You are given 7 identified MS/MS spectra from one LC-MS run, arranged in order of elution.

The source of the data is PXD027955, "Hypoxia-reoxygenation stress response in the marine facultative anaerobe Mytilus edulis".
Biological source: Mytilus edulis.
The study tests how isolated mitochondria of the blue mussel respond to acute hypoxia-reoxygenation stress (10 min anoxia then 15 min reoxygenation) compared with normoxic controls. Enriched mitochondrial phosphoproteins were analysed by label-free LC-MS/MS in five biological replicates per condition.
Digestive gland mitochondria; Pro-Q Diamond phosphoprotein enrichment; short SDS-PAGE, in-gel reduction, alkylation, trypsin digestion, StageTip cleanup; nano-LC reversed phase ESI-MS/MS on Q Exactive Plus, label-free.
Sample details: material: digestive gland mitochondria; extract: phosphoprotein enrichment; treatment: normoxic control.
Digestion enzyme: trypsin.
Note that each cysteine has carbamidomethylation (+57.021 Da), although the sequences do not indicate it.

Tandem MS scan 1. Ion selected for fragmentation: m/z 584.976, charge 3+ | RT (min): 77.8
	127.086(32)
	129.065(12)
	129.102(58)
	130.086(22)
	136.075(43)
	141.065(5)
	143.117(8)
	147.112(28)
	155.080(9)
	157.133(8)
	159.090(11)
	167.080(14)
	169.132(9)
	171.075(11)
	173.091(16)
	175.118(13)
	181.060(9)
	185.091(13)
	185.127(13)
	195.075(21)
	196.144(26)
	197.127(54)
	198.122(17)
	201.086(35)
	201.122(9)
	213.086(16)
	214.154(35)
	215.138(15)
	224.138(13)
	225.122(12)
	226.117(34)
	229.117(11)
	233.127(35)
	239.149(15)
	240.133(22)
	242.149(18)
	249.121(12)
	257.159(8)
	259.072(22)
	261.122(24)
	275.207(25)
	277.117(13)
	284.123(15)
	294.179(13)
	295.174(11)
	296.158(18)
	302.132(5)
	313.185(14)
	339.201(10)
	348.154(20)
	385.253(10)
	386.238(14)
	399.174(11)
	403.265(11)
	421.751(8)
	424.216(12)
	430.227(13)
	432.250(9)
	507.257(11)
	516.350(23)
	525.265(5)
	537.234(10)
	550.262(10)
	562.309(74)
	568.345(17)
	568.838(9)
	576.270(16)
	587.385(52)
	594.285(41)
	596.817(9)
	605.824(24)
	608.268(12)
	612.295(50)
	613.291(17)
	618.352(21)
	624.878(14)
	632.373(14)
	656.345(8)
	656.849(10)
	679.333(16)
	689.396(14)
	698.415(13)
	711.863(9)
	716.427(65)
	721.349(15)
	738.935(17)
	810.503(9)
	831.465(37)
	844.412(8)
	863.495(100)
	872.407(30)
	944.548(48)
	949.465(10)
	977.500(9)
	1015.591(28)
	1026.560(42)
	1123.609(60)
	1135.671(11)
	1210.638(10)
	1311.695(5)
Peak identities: 147.112 y1 +K; 275.207 y2 +K; 403.265 y3 +Q; 516.350 y4 +L; 587.385 y5 +A; 716.427 y6 +E; 863.495 y7 +F; 432.250 y7^2+; 1026.560 y8 +Y; 1123.609 y9 +P; 562.309 y9^2+; 1210.638 y10 +S; 605.824 y10^2+; 1311.695 y11 +T; 656.345 y11^2+; 242.149 b2 +QL; 313.185 b3 +A; 129.102 y1-18; 130.086 y1-17; 385.253 y3-18; 386.238 y3-17; 698.415 y6-18; 596.817 y10-18^2+; 711.863 y12-18^2+; 224.138 b2-18; 225.122 b2-17; 295.174 b3-18; 296.158 b3-17; 424.216 b4-18; 525.265 b5-18; 612.295 b6-18; 872.407 b8-18; 214.154 a2; 157.133 int. LA-28; 167.080 int. SP-18; 173.091 int. AE-28; 185.091 int. SP; 185.127 int. LA; 201.086 int. AE; 233.127 int. PY-28; 249.121 int. FE-28; 257.159 int. QK; 261.122 int. PY; 277.117 int. FE; 284.123 int. AET-18; 302.132 int. AET; 348.154 int. SPY; 537.234 int. PYFE; 608.268 int. PYFEA; 721.349 int. PYFEAL; 136.075 Y immonium; 656.849 y11^2+ isotope
Interpretation: QLAETSPYFEALQKK
Confidence: confident
Modified residues: none

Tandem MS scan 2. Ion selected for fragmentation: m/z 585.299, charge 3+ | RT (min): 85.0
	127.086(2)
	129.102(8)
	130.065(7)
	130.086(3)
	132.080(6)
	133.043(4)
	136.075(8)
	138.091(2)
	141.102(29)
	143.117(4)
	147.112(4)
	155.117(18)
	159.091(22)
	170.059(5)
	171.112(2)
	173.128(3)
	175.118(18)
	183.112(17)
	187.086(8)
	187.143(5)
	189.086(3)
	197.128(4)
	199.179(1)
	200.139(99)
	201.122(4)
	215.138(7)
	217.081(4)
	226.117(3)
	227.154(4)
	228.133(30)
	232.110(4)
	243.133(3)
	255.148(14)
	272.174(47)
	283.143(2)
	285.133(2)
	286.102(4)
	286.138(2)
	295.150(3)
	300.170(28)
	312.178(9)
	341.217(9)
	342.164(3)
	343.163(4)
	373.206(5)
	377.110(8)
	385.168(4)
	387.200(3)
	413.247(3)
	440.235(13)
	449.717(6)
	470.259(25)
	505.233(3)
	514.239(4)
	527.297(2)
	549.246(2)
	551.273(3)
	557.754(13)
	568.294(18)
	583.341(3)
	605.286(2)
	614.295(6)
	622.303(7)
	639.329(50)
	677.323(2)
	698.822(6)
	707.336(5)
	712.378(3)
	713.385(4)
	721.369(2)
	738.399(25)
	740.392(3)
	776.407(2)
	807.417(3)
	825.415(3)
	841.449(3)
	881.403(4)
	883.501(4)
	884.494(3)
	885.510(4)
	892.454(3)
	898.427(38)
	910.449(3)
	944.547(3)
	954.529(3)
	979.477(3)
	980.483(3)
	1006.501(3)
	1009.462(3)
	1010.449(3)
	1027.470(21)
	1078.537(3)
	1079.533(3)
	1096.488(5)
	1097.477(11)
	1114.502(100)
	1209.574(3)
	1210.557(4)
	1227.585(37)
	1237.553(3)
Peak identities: 175.118 y1 +R; 312.178 y2 +H; 440.235 y3 +Q; 568.294 y4 +Q; 639.329 y5 +A; 738.399 y6 +V; 898.427 y7 +C; 449.717 y7^2+; 1027.470 y8 +E; 514.239 y8^2+; 1114.502 y9 +S; 557.754 y9^2+; 1227.585 y10 +I; 614.295 y10^2+; 707.336 y11^2+ +W; 228.133 b2 +NI; 341.217 b3 +I; 527.297 b4 +W; 295.150 y2-17; 622.303 y5-17; 721.369 y6-17; 881.403 y7-17; 1009.462 y8-18; 1010.449 y8-17; 505.233 y8-18^2+; 1096.488 y9-18; 1097.477 y9-17; 549.246 y9-17^2+; 1209.574 y10-18; 1210.557 y10-17; 605.286 y10-18^2+; 698.822 y11-17^2+; 200.139 a2; 143.117 int. VA-28; 171.112 int. VA; 173.128 int. IS-28; 183.112 int. IS-18; 189.086 int. SE-28; 201.122 int. IS; 217.081 int. SE; 272.174 int. IW-28; 300.170 int. IW; 377.110 int. SEC; 387.200 int. WIS; 133.043 C(cam) immonium; 159.091 W immonium
Interpretation: NIIWISECVAQQHR
Confidence: confident
Modified residues: only the fixed ones

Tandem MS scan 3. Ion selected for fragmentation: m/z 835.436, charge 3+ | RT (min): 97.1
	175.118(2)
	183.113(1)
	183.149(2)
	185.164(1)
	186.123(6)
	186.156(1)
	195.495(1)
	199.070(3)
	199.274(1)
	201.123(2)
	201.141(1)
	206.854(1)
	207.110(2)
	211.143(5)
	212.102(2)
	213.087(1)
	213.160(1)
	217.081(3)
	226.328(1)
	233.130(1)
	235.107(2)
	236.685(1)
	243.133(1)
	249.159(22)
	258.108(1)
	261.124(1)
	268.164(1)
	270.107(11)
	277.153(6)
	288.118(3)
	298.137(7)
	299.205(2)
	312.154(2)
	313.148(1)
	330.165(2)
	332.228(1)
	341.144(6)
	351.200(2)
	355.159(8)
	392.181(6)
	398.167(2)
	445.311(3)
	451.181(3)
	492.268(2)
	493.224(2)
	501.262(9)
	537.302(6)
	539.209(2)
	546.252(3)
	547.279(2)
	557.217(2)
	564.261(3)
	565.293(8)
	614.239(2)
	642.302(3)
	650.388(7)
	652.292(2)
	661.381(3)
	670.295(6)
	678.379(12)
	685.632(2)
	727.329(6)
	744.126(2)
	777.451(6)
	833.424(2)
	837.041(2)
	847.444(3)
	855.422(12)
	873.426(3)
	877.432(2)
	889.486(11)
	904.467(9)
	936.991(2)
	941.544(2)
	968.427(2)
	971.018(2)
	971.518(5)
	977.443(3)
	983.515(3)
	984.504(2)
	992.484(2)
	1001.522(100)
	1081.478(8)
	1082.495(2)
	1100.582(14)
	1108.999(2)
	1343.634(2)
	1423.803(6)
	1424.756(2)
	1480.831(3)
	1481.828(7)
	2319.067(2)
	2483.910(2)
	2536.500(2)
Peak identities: 332.228 y3 +GKK; 445.311 y4 +L; 661.381 y6 +SE; 847.444 y8 +GE; 904.467 y9 +G; 1001.522 y10 +P; 501.262 y10^2+; 1100.582 y11 +V; 1423.803 y14 +PLL; 1480.831 y15 +G; 889.486 y18^2+ +PAE; 971.018 y19^2+ +Y; 277.153 b2 +YI; 392.181 b3 +D; 493.224 b4 +T; 564.261 b5 +A; 727.329 b6 +Y; 1081.478 b10; 983.515 y10-18; 984.504 y10-17; 492.268 y10-18^2+; 546.252 b5-18; 249.159 a2; 183.149 int. PL-28; 185.164 int. LV-28; 186.123 int. GK; 199.070 int. DT-18; 207.110 int. AY-28; 211.143 int. PL; 212.102 int. PGG; 213.160 int. LV; 217.081 int. DT; 235.107 int. AY; 243.133 int. EL; 258.108 int. AEG; 261.124 int. YP; 268.164 int. GPL; 270.107 int. DTA-18; 288.118 int. DTA; 298.137 int. PAE; 299.205 int. LGK; 312.154 int. IDT-18; 330.165 int. IDT; 341.144 int. PGGE; 355.159 int. PAEG; 451.181 int. DTAY; 557.217 int. PGGESE; 565.293 int. PAEGPL
Interpretation: YIDTAYPAEGPLLVPGGESELGKK
Confidence: confident
Modified residues: none

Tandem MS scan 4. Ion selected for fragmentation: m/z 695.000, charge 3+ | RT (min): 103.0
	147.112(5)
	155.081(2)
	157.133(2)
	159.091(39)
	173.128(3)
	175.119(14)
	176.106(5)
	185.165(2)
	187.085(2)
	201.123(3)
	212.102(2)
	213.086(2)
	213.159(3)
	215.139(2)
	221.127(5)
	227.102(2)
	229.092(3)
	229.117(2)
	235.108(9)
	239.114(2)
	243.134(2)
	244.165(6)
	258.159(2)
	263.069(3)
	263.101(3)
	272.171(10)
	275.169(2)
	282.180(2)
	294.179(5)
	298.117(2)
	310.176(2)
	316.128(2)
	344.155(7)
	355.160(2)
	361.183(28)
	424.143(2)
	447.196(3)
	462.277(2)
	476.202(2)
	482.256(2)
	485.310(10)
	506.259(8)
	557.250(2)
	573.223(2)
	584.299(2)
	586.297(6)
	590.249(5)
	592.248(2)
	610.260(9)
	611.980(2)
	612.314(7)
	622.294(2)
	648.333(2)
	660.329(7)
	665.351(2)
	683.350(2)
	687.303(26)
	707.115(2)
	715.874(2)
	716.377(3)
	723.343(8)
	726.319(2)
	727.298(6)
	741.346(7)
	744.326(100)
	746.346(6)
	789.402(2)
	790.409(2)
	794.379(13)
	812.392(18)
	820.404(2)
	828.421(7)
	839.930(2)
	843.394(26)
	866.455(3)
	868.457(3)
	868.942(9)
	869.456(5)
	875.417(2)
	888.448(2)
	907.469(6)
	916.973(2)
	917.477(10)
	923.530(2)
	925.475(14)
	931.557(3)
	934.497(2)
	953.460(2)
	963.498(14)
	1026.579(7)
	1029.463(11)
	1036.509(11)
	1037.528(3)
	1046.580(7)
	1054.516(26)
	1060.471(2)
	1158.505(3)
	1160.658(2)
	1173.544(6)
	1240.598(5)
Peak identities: 175.119 y1 +R; 361.183 y3 +GE; 476.202 y4 +D; 590.249 y5 +N; 687.303 y6 +P; 344.155 y6^2+; 744.326 y7 +G; 843.394 y8 +V; 1029.463 y9 +W; 1158.505 y10 +E; 227.102 b2 +EP; 741.346 b6; 812.392 b7 +A; 925.475 b8 +I; 1054.516 b9 +E; 1240.598 b10 +W; 573.223 y5-17; 726.319 y7-18; 727.298 y7-17; 447.196 b4-18; 610.260 b5-18; 723.343 b6-18; 794.379 b7-18; 907.469 b8-18; 1036.509 b9-18; 155.081 int. GP; 212.102 int. PN; 215.139 int. IE-28; 239.114 int. HT; 243.134 int. IE; 298.117 int. EW-18; 316.128 int. EW; 612.314 int. PHTYL; 683.350 int. PHTYLA; 159.091 W immonium
Interpretation: EPHTYLAIEWVGPNDGER
Confidence: confident
Modified residues: none

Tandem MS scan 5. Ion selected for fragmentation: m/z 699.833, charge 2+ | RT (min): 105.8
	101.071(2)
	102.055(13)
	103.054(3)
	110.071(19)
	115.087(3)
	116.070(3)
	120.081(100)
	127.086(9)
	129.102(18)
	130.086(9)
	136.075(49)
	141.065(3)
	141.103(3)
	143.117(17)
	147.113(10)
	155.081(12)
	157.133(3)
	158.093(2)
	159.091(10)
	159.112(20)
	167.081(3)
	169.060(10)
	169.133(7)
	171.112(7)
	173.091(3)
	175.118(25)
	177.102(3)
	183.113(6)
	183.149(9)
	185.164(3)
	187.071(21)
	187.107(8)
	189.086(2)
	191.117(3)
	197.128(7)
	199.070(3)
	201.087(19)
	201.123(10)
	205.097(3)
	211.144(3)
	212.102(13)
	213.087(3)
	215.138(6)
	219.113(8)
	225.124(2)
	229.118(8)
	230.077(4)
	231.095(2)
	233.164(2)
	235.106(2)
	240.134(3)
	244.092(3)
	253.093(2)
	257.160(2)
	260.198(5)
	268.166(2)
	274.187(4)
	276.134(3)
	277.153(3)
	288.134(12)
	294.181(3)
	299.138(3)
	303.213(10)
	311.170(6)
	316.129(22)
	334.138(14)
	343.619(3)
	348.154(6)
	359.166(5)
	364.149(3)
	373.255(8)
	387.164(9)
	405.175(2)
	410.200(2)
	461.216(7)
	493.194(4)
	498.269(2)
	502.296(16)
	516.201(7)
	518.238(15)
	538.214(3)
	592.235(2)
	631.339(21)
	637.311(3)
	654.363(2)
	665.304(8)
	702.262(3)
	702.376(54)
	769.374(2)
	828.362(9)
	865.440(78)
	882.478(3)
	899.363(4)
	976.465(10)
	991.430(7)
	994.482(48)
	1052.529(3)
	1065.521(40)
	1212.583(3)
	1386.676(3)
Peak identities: 175.118 y1 +R; 274.187 y2 +V; 373.255 y3 +V; 502.296 y4 +E; 631.339 y5 +E; 702.376 y6 +A; 865.440 y7 +Y; 994.482 y8 +E; 1065.521 y9 +A; 1212.583 y10 +F; 187.071 b2 +EG; 334.138 b3 +F; 405.175 b4 +A; 158.093 y1-17; 257.160 y2-17; 976.465 y8-18; 169.060 b2-18; 316.129 b3-18; 387.164 b4-18; 102.055 a1; 173.091 int. AE-28; 177.102 int. GF-28; 191.117 int. FA-28; 201.087 int. AE; 201.123 int. EV-28; 205.097 int. GF; 219.113 int. FA; 229.118 int. EV; 235.106 int. YA; 276.134 int. GFA; 348.154 int. FAE; 364.149 int. AEY; 493.194 int. EYAE; 120.081 F immonium; 136.075 Y immonium
Interpretation: EGFAEYAEEVVR
Confidence: confident
Modified residues: none

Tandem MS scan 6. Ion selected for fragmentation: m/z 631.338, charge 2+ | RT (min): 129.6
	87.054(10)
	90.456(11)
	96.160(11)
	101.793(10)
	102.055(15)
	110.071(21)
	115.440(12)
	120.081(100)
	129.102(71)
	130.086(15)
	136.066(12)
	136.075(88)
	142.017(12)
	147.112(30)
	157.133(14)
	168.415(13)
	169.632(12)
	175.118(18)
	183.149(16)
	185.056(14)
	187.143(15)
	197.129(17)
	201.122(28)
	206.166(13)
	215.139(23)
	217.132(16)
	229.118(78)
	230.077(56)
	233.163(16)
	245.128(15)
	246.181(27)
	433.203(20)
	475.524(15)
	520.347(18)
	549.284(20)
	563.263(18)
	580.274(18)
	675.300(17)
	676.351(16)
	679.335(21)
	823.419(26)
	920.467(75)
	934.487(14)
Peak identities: 147.112 y1 +K; 246.181 y2 +V; 563.263 y5 +SDD; 676.351 y6 +L; 823.419 y7 +F; 920.467 y8 +P; 229.118 b2 +ID; 129.102 y1-18; 130.086 y1-17; 201.122 a2; 675.300 int. PFLSDD; 120.081 F immonium
Interpretation: IDLPFLSDDVK
Confidence: confident
Modified residues: none

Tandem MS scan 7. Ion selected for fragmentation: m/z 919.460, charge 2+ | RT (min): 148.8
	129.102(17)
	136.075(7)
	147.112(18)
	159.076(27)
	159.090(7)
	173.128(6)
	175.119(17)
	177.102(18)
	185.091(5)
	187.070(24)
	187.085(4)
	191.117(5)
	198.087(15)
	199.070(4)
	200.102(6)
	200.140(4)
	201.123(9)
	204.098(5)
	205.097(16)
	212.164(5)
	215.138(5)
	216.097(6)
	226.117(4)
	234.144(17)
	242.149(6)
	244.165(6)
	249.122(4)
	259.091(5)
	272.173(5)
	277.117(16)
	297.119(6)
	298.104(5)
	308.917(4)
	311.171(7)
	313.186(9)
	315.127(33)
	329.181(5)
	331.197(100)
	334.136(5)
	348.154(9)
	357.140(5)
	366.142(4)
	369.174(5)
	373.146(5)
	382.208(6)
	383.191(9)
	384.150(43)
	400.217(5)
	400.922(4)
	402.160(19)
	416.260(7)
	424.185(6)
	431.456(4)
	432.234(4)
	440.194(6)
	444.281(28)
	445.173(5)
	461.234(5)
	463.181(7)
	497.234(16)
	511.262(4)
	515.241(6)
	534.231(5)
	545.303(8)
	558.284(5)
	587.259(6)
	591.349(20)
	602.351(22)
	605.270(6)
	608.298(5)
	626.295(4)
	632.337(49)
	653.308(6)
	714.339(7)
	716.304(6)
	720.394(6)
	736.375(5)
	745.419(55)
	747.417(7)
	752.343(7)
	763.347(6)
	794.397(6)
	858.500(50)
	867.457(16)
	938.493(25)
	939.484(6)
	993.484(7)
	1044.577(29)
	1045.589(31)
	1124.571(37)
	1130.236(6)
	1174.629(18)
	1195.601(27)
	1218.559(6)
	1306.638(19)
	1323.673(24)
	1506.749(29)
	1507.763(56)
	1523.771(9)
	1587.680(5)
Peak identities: 147.112 y1 +K; 234.144 y2 +S; 331.197 y3 +P; 444.281 y4 +L; 591.349 y5 +F; 720.394 y6 +E; 867.457 y7 +F; 938.493 y8 +A; 1124.571 y9 +W; 1195.601 y10 +A; 1323.673 y11 +Q; 1523.771 y13 +SL; 187.070 b2 +DA; 315.127 b3 +Q; 402.160 b4 +S; 515.241 b5 +L; 714.339 b7 +QA; 129.102 y1-18; 313.186 y3-18; 461.234 y8-17^2+; 1306.638 y11-17; 1506.749 y13-17; 297.119 b3-18; 298.104 b3-17; 384.150 b4-18; 497.234 b5-18; 159.076 a2; 173.128 int. SL-28; 185.091 int. PS; 198.087 int. QS-18; 200.102 int. AQ; 201.123 int. SL; 216.097 int. QS; 242.149 int. LQ; 249.122 int. FE-28; 277.117 int. FE; 311.171 int. QSL-18; 329.181 int. QSL; 348.154 int. AFE; 400.217 int. AQSL; 424.185 int. FEF; 534.231 int. WAFE; 159.090 W immonium
Interpretation: DAQSLQAWAFEFLPSK
Confidence: confident
Modified residues: none